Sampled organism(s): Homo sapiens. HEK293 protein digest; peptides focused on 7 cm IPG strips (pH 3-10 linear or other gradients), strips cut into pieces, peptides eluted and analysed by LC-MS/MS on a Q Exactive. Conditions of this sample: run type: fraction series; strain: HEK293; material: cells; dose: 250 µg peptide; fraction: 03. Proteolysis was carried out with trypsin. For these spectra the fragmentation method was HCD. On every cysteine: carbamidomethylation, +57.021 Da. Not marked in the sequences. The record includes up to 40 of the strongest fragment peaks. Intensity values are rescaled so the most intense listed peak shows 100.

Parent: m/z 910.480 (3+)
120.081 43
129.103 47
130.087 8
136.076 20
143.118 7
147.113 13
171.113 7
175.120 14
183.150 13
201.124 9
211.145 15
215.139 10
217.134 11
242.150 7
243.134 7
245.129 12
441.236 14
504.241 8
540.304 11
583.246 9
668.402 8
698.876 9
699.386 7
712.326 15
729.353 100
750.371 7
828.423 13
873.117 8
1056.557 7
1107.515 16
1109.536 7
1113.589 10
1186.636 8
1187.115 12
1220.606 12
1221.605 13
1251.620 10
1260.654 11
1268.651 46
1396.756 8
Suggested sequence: LPFFNMLDELLKPTELVPQNNEK (confidence 0.90)
Theoretical neutral mass: 2728.4146 Da; Cleavages seen: 10 of 22; Neutral mass: 2728.418 Da
Fragment annotation: 147.113 = y(1), 504.241 = y(4), 729.353 = y(6), 828.423 = y(7), 1268.651 = y(11), 1396.756 = y(12), 698.876 = y(12)²⁺, 211.145 = b(2), 750.371 = b(6), 1107.515 = b(9), 1220.606 = b(10), 129.103 = y(1)-H2O, 130.087 = y(1)-NH3, 712.326 = y(6)-NH3, 1251.620 = y(11)-NH3, 183.150 = a(2), 215.139 = int(EL-CO), 217.134 = int(PF-CO), 243.134 = int(EL), 245.129 = int(PF), 441.236 = int(PTEL), 540.304 = int(PTELV), 583.246 = int(PQNNE), 120.081 = immonium F, 1221.605 = b(10) M+1